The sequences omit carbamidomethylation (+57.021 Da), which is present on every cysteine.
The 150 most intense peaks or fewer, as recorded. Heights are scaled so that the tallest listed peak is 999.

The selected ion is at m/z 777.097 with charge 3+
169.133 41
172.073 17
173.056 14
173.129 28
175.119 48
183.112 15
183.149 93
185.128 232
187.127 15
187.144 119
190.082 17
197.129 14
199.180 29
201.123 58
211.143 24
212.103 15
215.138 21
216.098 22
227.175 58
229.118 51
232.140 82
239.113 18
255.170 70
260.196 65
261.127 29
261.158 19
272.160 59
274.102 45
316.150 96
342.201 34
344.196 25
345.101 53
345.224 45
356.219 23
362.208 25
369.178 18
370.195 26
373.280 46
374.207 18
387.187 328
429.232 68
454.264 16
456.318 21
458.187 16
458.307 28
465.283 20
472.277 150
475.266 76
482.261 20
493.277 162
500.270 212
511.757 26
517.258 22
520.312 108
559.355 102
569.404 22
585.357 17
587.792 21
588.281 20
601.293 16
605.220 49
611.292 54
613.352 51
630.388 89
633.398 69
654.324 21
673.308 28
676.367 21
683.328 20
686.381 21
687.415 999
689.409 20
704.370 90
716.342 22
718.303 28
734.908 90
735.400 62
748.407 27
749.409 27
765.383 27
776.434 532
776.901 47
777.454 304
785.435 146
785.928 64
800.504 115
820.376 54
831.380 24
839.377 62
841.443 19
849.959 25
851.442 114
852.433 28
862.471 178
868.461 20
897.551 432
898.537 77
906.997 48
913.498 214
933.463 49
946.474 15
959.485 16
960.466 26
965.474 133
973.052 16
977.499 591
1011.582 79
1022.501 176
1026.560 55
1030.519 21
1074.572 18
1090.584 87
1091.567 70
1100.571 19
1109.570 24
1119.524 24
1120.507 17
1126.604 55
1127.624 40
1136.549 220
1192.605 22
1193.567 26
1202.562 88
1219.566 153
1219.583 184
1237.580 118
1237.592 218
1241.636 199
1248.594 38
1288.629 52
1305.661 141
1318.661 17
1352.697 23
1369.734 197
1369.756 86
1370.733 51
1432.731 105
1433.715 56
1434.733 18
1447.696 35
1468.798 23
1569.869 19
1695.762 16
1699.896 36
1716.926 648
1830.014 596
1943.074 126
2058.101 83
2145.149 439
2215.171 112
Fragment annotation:
- 173.129: int(TV-CO)
- 175.119: y1
- 183.112: int(TV-H2O)
- 183.149: int(PI-CO)
- 185.128: b2
- 187.144: int(TL-CO)
- 197.129: int(TL-H2O)
- 199.180: int(II-CO)
- 201.123: int(TV)
- 211.143: int(PI)
- 212.103: int(NP)
- 215.138: int(TL)
- 227.175: int(II)
- 229.118: int(DI)
- 232.140: y2
- 261.158: int(IF)
- 272.160: b3
- 274.102: int(ASD)
- 316.150: int(SDI)
- 342.201: int(DII)
- 344.196: int(IFT-H2O)
- 345.101: int(DDN)
- 345.224: y3
- 362.208: int(IFT)
- 369.178: b4-H2O
- 387.187: b4
- 429.232: int(SDII)
- 458.307: y4
- 472.277: a5
- 482.261: b5-H2O
- 500.270: b5
- 559.355: y5
- 585.357: a6
- 613.352: b6
- 630.388: y6
- 676.367: y13-H2O++
- 687.415: y7
- 734.908: y14++
- 765.383: b14++
- 785.435: y15++
- 800.504: y8
- 841.443: b16-H2O++
- 849.959: y16-H2O++
- 897.551: y9
- 906.997: y17-NH3++
- 1011.582: y10
- 1126.604: y11
- 1241.636: y12
- 1352.697: y13-NH3
- 1369.734: y13
- 1370.733: y13 M+1
- 1432.731: b13
- 1468.798: y14
- 1569.869: y15
- 1699.896: b16
- 1716.926: y16
- 1830.014: y17
- 1943.074: y18
- 2058.101: y19
- 2145.149: y20
Rank 1: LASDIIFTVKDDNPIGATLIGR
P(correct): 0.99
Modified residues: none; Molecular formula: C104H173N27O33; Backbone bonds with an ion: 20 of 21; Neutral mass: 2328.269 Da; Cleavage: one end was not made by the enzyme; Residues whose order the peaks leave open: L1-A2

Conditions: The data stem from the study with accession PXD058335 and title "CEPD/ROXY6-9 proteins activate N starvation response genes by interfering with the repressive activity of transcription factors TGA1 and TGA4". Organism: Arabidopsis thaliana. Sample details: strain: Col-0; material: root; treatment: biotin 150 µM, 1 h; extract: streptavidin pull-down of biotinylated proteins. Enzyme used for proteolysis: trypsin. The experiment used Q Exactive HF as its mass spectrometer. Fragment m/z values are singly charged equivalents where a charge could be assigned, and as recorded otherwise.